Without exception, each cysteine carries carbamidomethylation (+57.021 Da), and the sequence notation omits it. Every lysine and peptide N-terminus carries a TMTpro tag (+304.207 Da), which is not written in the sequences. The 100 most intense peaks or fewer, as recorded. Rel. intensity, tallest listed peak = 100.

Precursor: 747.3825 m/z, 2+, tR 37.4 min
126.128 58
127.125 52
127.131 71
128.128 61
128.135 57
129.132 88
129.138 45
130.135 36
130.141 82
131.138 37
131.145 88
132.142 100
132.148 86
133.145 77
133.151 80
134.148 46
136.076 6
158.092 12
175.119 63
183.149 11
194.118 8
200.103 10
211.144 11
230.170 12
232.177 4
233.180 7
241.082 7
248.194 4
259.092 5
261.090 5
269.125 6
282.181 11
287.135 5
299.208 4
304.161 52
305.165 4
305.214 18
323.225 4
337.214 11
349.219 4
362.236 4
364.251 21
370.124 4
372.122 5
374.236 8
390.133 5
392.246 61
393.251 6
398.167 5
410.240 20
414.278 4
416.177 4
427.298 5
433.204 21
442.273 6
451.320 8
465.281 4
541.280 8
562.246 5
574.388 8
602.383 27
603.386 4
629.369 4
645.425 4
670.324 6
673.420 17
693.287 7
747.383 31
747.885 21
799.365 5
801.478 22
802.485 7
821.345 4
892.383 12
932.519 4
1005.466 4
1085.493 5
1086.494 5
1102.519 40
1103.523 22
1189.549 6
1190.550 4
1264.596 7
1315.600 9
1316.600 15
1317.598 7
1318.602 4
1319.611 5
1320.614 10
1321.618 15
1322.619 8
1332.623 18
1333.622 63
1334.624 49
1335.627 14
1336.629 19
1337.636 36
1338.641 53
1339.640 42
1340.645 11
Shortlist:
  SPLAQMEEER (prob. 0.99)
Share of listed intensity explained: 76%; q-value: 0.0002; Order not shown by the fragments: none
Fragment ions: 126.128 = reporter ion | 127.125 = reporter ion | 127.131 = reporter ion | 128.128 = reporter ion | 128.135 = reporter ion | 129.132 = reporter ion | 129.138 = reporter ion | 130.135 = reporter ion | 130.141 = reporter ion | 131.138 = reporter ion | 131.145 = reporter ion | 132.142 = reporter ion | 132.148 = reporter ion | 133.145 = reporter ion | 133.151 = reporter ion | 134.148 = reporter ion | 158.092 = y1-NH3 | 175.119 = y1 | 183.149 = internal PL-CO | 200.103 = internal AQ | 211.144 = internal PL | 241.082 = internal EE-H2O | 259.092 = internal EE | 261.090 = internal ME | 282.181 = internal PLA | 287.135 = y2-NH3 | 304.161 = y2 | 305.165 = y2 M+1 | 305.214 = cleaved tag | 364.251 = a1 | 372.122 = internal MEE-H2O | 390.133 = internal MEE | 392.246 = b1 | 393.251 = b1 M+1 | 410.240 = internal PLAQ | 416.177 = y3-NH3 | 433.204 = y3 | 541.280 = internal PLAQM | 562.246 = y4 | 574.388 = a3 | 602.383 = b3 | 603.386 = b3 M+1 | 645.425 = a4 | 670.324 = internal PLAQME | 673.420 = b4 | 693.287 = y5 | 747.383 = p 2+ | 747.885 = p 2+ M+1 | 801.478 = b5 | 802.485 = b5 M+1 | 821.345 = y6 | 892.383 = y7 | 932.519 = b6 | 1005.466 = y8 | 1085.493 = y9-NH3 | 1086.494 = y9-NH3 M+1 | 1102.519 = y9 | 1103.523 = y9 M+1

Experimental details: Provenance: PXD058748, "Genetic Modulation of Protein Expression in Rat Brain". Organism of origin: Rattus norvegicus. Recorded for this sample: material: whole brain. Protein cleavage by trypsin. Setup: Orbitrap Fusion, HCD.